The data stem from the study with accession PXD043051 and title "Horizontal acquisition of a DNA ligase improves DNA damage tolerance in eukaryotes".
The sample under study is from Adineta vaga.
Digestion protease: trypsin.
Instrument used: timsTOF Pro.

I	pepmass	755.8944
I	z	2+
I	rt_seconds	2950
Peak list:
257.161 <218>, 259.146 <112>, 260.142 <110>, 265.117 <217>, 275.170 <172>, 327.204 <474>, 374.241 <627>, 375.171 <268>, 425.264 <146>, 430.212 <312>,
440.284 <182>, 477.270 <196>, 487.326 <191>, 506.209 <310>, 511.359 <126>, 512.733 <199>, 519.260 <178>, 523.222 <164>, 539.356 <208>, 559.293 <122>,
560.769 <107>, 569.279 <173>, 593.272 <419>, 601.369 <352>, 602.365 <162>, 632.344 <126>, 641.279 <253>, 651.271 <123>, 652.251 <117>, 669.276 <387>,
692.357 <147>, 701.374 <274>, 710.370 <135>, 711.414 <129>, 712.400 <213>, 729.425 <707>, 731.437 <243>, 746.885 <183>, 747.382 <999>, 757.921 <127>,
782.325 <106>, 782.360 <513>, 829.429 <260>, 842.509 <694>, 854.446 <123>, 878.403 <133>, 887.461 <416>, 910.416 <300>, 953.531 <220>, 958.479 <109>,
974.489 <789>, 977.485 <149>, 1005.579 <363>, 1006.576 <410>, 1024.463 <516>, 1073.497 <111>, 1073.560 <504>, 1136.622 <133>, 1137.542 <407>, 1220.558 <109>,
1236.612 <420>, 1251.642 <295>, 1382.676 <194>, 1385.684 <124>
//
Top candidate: KMDMYIQNLVQK (99%)
Modified residues: none | Chemical formula: C66H111N17O19S2 | Calculated mass: 1509.7684 Da | Matched intensity: 62% | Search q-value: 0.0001 | Observed mass: 1509.774 Da | Stretches of unproven order: Q11-K12
Ions assigned: 257.161 y2-18; 260.142 b2; 275.170 y2; 327.204 int. NLV; 374.241 y3; 375.171 b3; 487.326 y4; 506.209 b4; 512.733 b8^2; 519.260 int. YIQN; 523.222 int. DMYI; 560.769 b9-17^2; 569.279 b9^2; 601.369 y5; 641.279 a5; 651.271 b5-18; 652.251 b5-17; 669.276 b5; 712.400 y6-17; 729.425 y6; 746.885 prec-18^2; 747.382 prec-17^2; 782.360 b6; 842.509 y7; 910.416 b7; 1005.579 y8; 1006.576 y8 13C; 1024.463 b8; 1136.622 y9; 1137.542 b9; 1236.612 b10; 1251.642 y10; 1382.676 y11